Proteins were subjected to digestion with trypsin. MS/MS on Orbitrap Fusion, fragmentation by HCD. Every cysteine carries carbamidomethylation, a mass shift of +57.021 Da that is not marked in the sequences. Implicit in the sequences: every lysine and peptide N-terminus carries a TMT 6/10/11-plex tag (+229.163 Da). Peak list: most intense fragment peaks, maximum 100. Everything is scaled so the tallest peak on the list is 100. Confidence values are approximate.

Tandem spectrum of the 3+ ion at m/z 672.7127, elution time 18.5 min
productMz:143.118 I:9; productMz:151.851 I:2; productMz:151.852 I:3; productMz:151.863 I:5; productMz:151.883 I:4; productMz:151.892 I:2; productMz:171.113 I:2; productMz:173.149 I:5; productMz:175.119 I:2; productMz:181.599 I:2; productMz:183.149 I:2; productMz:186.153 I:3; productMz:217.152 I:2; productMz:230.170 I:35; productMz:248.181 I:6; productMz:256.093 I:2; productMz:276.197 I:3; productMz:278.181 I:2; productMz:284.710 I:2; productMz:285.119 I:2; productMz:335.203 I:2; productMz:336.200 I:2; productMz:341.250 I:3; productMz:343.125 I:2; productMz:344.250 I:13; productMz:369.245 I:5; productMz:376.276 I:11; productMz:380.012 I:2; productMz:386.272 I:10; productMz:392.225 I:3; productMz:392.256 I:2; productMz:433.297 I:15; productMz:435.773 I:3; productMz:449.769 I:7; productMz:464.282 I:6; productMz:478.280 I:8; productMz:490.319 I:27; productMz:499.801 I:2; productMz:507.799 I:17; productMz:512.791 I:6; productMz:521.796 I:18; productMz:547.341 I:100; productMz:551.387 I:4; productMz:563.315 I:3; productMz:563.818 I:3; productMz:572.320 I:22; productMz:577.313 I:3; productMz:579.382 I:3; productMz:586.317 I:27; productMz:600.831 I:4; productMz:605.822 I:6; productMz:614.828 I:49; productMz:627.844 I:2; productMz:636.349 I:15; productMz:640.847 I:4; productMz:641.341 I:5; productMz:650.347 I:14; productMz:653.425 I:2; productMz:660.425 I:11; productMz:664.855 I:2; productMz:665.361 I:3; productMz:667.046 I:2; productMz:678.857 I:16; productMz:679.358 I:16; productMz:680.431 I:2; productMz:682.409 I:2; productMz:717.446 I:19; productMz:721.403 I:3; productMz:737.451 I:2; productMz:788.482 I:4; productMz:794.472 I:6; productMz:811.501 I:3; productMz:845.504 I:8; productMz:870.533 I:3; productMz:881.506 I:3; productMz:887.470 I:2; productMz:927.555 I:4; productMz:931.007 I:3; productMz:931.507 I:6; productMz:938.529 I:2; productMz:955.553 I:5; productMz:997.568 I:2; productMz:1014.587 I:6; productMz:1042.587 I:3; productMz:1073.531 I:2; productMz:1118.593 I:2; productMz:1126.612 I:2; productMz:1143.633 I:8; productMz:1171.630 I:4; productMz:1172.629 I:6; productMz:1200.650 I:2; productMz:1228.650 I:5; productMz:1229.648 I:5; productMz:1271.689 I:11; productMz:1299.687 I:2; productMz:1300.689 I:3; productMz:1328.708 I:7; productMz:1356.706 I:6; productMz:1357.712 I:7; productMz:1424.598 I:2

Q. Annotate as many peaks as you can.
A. 376.276 (y1 +K), 433.297 (y2 +G), 217.152 (y2^2), 490.319 (y3 +G), 547.341 (y4 +G), 660.425 (y5 +L), 717.446 (y6 +G), 788.482 (y7 +A), 845.504 (y8 +G), 1118.593 (y11 +GSE), 386.272 (b1 +R), 811.501 (b6), 449.769 (b7^2 +S), 955.553 (b8 +G), 478.280 (b8^2), 1042.587 (b9 +S), 521.796 (b9^2), 1171.630 (b10 +E), 586.317 (b10^2), 1228.650 (b11 +G), 614.828 (b11^2), 1299.687 (b12 +A), 650.347 (b12^2), 1356.706 (b13 +G), 678.857 (b13^2), 579.382 (b3-17), 680.431 (b4-17), 737.451 (b5-17), 794.472 (b6-17), 881.506 (b7-17), 938.529 (b8-17), 512.791 (b9-18^2), 577.313 (b10-18^2), 605.822 (b11-18^2), 641.341 (b12-18^2), 927.555 (a8), 1014.587 (a9), 1143.633 (a10), 1200.650 (a11), 1271.689 (a12), 1328.708 (a13), 143.118 (int. GL-28), 171.113 (int. GL), 230.170 (whole tag), 679.358 (b13^2+i), 1172.629 (b10+i), 1229.648 (b11+i), 1300.689 (b12+i), 1357.712 (b13+i)

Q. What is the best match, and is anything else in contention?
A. RPITGGSGSEGAGLGGGK
Estimated confidence: firm